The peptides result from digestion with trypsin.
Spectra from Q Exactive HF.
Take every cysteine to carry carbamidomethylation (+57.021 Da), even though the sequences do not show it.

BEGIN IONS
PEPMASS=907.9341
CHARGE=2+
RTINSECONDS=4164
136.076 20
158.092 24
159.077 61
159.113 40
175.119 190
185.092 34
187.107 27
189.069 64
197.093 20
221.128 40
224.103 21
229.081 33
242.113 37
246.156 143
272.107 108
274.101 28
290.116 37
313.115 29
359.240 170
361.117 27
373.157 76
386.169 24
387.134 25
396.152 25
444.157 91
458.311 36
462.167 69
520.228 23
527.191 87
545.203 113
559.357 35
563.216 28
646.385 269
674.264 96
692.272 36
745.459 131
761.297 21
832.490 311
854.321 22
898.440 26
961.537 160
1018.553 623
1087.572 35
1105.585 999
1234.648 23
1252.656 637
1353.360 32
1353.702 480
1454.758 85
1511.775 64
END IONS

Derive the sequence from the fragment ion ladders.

The 2+ precursor at m/z 907.9341 corresponds to a neutral mass of 1813.854 Da.

y ions: C-terminus first, starting mass water plus a proton (19.018):
y1 175.119: +156.101 = R
y2 246.156: +71.037 = A
y3 359.240: +113.084 = L/I
y4 458.311: +99.071 = V
y5 559.357: +101.046 = T
y6 646.385: +87.028 = S
y7 745.459: +99.074 = V
y8 832.490: +87.031 = S
y9 961.537: +129.047 = E
y10 1018.553: +57.016 = G
y11 1105.585: +87.032 = S
y12 1252.656: +147.071 = F
y13 1353.702: +101.046 = T
y14 1454.758: +101.056 = T
y15 1511.775: +57.017 = G
Subtracting the last y ion from MH+: 303.09 = a gap, not read here

Here is the b series, read from the N-terminus and starting from a proton (1.007):
b(n) 361.117: +360.110 = a gap, not read here
b(n) 462.167: +101.050 = T
b(n) 563.216: +101.049 = T

The steps fix [303.09]GTTFSGESVSTVLAR, where a mass stands for residues that they leave open. Read L as L or I.

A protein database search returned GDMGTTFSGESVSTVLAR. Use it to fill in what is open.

Gap 303.09 -> GDM (303.089)
Its calculated mass is 1813.852 Da, and the precursor gives 1813.854.

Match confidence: 99%
Explained peaks: 158.09 -> y1-NH3, 159.08 -> int GT, 159.11 -> int SV-CO, 175.12 -> y1, 187.11 -> int SV, 189.07 -> int MG, 246.16 -> y2, 272.11 -> int MGT-H2O, 274.10 -> int SGE, 290.12 -> int MGT, 359.24 -> y3, 361.12 -> b4, 444.16 -> b5-H2O, 458.31 -> y4, 462.17 -> b5, 545.20 -> b6-H2O, 559.36 -> y5, 563.22 -> b6, 646.39 -> y6, 692.27 -> b7-H2O, 745.46 -> y7, 832.49 -> y8, 961.54 -> y9, 1018.55 -> y10, 1087.57 -> y11-H2O, 1105.59 -> y11, 1234.65 -> y12-H2O, 1252.66 -> y12, 1353.70 -> y13, 1454.76 -> y14, 1511.78 -> y15